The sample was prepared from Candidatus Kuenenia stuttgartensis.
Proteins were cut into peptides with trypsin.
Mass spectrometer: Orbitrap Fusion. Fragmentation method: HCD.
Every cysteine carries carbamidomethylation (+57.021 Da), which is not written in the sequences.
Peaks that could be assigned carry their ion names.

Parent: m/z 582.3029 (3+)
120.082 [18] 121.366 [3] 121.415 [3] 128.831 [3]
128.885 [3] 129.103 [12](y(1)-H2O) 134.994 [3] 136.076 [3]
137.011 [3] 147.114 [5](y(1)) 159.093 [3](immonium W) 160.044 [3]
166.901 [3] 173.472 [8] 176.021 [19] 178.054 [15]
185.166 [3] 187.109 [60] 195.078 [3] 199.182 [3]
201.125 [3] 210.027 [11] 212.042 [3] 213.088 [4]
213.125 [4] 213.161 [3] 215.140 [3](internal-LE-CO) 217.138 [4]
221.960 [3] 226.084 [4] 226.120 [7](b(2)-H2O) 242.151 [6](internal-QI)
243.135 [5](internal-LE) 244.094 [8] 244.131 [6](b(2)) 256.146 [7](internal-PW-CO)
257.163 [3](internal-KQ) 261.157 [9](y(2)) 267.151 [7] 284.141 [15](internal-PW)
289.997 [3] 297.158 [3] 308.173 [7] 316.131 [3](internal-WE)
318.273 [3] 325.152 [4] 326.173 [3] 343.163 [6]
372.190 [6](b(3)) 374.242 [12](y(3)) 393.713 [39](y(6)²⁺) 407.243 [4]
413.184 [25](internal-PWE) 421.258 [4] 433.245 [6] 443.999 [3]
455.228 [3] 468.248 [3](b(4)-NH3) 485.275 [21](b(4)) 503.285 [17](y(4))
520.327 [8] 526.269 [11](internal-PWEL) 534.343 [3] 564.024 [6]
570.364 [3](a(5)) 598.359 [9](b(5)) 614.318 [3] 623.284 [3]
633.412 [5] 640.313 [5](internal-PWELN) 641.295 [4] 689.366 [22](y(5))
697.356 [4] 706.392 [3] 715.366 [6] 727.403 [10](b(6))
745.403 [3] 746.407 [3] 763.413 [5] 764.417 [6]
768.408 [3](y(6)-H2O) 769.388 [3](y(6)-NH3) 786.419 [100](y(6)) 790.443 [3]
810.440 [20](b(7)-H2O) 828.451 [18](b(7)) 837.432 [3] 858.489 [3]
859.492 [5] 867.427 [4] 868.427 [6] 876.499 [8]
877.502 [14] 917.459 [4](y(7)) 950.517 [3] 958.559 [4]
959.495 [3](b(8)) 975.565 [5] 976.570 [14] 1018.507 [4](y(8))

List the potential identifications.
DKQILETMPWELNK
Posterior probability: 99%
Lower-ranked matches: none found

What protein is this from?
Similar to ResB-like c-type cytochrome synthesis protein (resB, Q1PZJ2, Kuenenia stuttgartiensis), residues 440 to 453.

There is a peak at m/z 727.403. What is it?
The annotation at m/z 727.403 is b(6), which stands for the first 6 residues (DKQILE), charge 1+.